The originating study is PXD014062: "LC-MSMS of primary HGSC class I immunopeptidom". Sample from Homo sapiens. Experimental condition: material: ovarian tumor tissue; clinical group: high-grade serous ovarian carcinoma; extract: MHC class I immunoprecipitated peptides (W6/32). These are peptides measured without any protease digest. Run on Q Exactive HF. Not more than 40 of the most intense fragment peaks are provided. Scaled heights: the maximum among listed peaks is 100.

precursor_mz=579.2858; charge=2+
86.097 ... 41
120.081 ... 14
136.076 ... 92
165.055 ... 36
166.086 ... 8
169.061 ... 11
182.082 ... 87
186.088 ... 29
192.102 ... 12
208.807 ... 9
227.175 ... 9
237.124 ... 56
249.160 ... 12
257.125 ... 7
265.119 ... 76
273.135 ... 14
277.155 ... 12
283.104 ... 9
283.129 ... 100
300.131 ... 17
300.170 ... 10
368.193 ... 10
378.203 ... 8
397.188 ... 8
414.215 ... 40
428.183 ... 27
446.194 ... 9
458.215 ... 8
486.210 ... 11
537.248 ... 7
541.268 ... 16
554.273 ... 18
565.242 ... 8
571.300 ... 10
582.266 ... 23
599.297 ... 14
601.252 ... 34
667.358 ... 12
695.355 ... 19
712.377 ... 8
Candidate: GQNWLIYTY (high)
PTMs: none | Chemical formula: C56H76N12O15 | Precursor error: +1.5 ppm | Bond coverage: 7 of 8
Peak labels: 86.10 -> immonium L/I | 136.08 -> immonium Y | 169.06 -> b2-NH3+ | 182.08 -> y1+ | 186.09 -> b2+ | 227.18 -> int LI | 249.16 -> int IY-CO | 265.12 -> y2-H2O+ | 277.16 -> int IY | 283.10 -> b3-NH3+ | 283.13 -> y2+ | 300.13 -> b3+ | 300.17 -> int WL | 378.20 -> int IYT | 414.22 -> int NWL | 428.18 -> y3-H2O+ | 446.19 -> y3+ | 458.22 -> a4+ | 486.21 -> b4+ | 541.27 -> y4-H2O+ | 571.30 -> a5+ | 582.27 -> b5-NH3+ | 599.30 -> b5+ | 695.36 -> b6-NH3+ | 712.38 -> b6+